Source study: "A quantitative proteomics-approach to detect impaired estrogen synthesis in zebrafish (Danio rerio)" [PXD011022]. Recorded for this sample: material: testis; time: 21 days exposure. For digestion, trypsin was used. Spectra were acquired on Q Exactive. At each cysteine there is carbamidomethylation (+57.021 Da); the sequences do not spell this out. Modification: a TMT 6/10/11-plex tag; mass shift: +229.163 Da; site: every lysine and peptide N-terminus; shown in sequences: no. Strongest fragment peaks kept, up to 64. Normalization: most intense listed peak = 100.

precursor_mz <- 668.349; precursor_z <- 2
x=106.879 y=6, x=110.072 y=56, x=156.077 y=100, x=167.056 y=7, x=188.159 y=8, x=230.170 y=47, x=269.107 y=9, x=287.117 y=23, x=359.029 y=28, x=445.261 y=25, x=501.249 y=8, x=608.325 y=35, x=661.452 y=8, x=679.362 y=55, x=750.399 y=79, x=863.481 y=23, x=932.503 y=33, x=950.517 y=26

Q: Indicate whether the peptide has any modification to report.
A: No reportable modification.

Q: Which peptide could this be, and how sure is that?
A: NTYAALSVMH (very strong)

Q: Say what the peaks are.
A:
110.072 → imm. H
156.077 → y1
230.170 → intact tag
269.107 → y2-H2O
287.117 → y2
445.261 → b2
608.325 → b3
679.362 → b4
750.399 → b5
863.481 → b6
932.503 → b7-H2O
950.517 → b7